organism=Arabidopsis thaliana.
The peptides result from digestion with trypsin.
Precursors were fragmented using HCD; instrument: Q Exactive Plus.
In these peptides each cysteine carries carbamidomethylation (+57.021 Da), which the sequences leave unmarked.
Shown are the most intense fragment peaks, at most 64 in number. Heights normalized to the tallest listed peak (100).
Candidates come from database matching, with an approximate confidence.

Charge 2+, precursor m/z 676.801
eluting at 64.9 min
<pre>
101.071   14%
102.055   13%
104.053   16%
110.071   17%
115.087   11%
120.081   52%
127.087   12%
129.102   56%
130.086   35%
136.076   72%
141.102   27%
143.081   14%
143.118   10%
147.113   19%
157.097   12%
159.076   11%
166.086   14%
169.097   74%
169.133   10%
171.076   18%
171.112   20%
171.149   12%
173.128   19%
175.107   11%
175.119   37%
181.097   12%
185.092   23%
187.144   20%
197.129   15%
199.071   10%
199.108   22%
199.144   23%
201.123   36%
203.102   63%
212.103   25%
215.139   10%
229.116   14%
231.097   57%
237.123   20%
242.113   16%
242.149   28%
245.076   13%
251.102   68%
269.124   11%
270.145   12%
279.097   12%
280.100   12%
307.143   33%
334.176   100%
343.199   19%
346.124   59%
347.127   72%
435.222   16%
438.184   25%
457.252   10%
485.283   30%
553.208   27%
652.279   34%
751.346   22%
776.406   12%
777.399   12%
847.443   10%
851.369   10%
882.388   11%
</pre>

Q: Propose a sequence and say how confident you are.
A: TTGPNMVVDMCK
How sure: 0.99
Other possibilities: none in contention

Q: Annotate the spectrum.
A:
mz,ion
104.053,immonium M
129.102,y1-H2O
130.086,y1-NH3
147.113,y1
175.107,a2
185.092,b2-H2O
203.102,b2
242.113,b3-H2O
269.124,int. GPN
307.143,y2
438.184,y3
553.208,y4
652.279,y5
751.346,y6
882.388,y7

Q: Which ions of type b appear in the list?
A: b2.